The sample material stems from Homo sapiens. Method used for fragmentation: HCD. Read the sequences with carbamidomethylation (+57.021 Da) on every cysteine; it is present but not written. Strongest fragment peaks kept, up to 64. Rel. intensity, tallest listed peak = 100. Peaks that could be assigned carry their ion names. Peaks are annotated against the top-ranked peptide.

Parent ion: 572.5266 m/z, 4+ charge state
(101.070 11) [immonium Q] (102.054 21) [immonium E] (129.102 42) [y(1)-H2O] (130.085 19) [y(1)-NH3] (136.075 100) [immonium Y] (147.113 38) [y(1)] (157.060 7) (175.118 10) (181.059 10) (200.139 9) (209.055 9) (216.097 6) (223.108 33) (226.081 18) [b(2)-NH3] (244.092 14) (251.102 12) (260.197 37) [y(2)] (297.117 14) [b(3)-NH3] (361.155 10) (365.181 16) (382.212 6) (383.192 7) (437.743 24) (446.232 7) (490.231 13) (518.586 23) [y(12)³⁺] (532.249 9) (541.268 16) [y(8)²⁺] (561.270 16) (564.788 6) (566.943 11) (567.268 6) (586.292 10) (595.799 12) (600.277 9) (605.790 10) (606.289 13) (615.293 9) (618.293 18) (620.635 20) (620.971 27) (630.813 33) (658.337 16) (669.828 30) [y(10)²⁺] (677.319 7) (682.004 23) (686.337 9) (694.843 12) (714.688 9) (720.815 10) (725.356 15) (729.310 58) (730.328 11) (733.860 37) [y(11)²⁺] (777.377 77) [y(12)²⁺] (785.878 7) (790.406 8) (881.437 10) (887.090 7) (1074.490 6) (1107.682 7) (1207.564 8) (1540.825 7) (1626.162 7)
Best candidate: [Carbamyl]-AQAEKYSQKEDRYEEEIK
Probability: 90%
PTMs: carbamylation on the N-terminus
Theoretical neutral mass: 2286.0764 Da
Precursor mass error: +0.4 ppm
Protein: Tropomyosin alpha-1 chain (TPM1, P09493)
Residues: 209-226
Taxon: Homo sapiens
Order not fixed by the main ion series: A1-Y6, K9-E10, D11-E16